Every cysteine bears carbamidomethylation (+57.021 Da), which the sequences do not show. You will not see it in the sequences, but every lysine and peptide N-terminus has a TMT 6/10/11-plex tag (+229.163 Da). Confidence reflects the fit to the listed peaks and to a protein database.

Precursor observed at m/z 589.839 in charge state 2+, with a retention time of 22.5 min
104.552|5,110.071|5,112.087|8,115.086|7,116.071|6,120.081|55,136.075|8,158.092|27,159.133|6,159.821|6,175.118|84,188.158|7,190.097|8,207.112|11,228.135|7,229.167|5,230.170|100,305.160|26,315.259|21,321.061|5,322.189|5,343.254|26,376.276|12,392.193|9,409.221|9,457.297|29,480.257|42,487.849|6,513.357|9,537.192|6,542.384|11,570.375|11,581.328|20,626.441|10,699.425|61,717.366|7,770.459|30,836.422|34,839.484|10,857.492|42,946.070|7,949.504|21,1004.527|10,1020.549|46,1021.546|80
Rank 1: INLEASFR (prob. 0.99)
Formula: C50[13C]4H88N13[15N]O15 | Backbone bonds with an ion: 7 of 7 | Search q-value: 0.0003 | Precursor neutral mass: 1177.663 Da | Stretches of unproven order: none
Fragment ions:
| m/z | ion |
|---|---|
| 112.087 | imm. R-NH3 |
| 120.081 | imm. F |
| 158.092 | y(1)-NH3 |
| 175.118 | y(1) |
| 228.135 | internal-NL |
| 230.170 | tag ion |
| 305.160 | y(2)-NH3 |
| 315.259 | a(1) |
| 322.189 | y(2) |
| 343.254 | b(1) |
| 392.193 | y(3)-NH3 |
| 409.221 | y(3) |
| 457.297 | b(2) |
| 480.257 | y(4) |
| 542.384 | a(3) |
| 570.375 | b(3) |
| 581.328 | precursor-NH3^2 |
| 699.425 | b(4) |
| 770.459 | b(5) |
| 836.422 | y(7) |
| 839.484 | b(6)-H2O |
| 857.492 | b(6) |

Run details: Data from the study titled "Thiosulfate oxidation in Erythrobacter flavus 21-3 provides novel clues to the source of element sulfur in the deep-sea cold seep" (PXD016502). Taxonomy: Qipengyuania flava. Proteins were subjected to digestion with trypsin. The measurements used Q Exactive Plus as the mass spectrometer and HCD for fragmentation.